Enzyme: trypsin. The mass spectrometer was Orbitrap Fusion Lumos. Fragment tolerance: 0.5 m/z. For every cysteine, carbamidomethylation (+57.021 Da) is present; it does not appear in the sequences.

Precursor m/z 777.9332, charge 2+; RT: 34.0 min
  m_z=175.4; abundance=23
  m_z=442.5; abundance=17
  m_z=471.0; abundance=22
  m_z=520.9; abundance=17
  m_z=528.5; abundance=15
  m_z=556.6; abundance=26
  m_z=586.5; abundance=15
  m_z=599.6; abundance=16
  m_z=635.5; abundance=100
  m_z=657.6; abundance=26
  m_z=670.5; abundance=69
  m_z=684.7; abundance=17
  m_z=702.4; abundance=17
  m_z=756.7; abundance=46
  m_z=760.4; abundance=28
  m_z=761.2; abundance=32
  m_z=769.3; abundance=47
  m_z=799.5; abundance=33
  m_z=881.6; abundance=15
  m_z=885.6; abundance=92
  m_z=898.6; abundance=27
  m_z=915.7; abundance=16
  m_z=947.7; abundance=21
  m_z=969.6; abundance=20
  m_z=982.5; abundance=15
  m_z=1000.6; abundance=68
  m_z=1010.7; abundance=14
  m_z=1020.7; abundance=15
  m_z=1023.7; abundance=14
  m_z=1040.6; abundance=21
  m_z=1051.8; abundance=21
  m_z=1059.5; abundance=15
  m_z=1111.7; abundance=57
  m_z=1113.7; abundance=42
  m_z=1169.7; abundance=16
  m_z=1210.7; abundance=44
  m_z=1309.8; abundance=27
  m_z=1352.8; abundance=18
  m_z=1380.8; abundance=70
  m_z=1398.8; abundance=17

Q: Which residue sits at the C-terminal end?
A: Arginine (R)

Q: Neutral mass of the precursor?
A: Taking the proton mass 1.00728 off the m/z and then multiplying by 2 gives 1553.852 Da.

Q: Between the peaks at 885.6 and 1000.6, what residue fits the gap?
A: Gap 115.0: aspartate (D), residue mass 115.0.

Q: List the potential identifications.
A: GIDRIDEVAAAVVAR
ID confidence: 99%
Also possible: -

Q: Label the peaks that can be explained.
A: 586.5 y6; 657.6 y7; 756.7 y8; 885.6 y9; 1000.6 y10; 1113.7 y11; 635.5 y12++; 442.5 b4; 670.5 b6; 799.5 b7; 898.6 b8; 969.6 b9; 1040.6 b10; 520.9 b10++; 1111.7 b11; 556.6 b11++; 1210.7 b12; 1309.8 b13; 1380.8 b14; 881.6 b8-NH3; 1023.7 b10-NH3; 769.3 prec-H2O++

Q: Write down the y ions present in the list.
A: y6, y7, y8, y9, y10, y11 and y12.

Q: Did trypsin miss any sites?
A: Count: 1. Location: after R4.

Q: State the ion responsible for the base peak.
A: m/z 635.5 = y12++; the last 12 residues (RIDEVAAAVVAR), charge 2+.